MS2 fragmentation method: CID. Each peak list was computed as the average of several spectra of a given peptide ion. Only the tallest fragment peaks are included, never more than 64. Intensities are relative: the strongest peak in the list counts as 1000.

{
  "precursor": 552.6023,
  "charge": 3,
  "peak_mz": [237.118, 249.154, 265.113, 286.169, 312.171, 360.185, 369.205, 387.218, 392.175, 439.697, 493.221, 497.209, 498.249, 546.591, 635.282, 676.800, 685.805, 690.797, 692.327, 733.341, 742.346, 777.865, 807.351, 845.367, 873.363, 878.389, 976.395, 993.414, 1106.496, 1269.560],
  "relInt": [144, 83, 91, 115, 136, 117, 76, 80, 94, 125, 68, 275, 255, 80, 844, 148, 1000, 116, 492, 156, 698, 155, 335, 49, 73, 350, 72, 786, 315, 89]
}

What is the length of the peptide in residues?
14 residues.

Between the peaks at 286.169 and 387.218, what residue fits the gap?
Between the peaks lies a gap of 101.049, matching threonine (T), for which the residue mass is 101.048.

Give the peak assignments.
m/z 312.171: y2 +HR
m/z 498.249: y3 +W
m/z 692.327: y5 +GH
m/z 807.351: y6 +D
m/z 878.389: y7 +A
m/z 439.697: y7++
m/z 993.414: y8 +D
m/z 497.209: y8++
m/z 1106.496: y9 +I
m/z 1269.560: y10 +Y
m/z 635.282: y10++
m/z 685.805: y11++ +T
m/z 742.346: y12++ +L
m/z 777.865: y13++ +A
m/z 286.169: b3 +TAL
m/z 387.218: b4 +T
m/z 976.395: y8-NH3
m/z 676.800: y11-H2O++
m/z 733.341: y12-H2O++
m/z 369.205: b4-H2O
m/z 546.591: prec-H2O+++
m/z 237.118: internal TY-CO
m/z 265.113: internal TY
m/z 392.175: internal YID
m/z 493.221: internal TYID

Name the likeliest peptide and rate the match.
TALTYIDADGHWHR (confidence 0.99)

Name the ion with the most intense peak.
Ion y11++ is the peak at m/z 685.805: the last 11 residues (TYIDADGHWHR), charge 2+.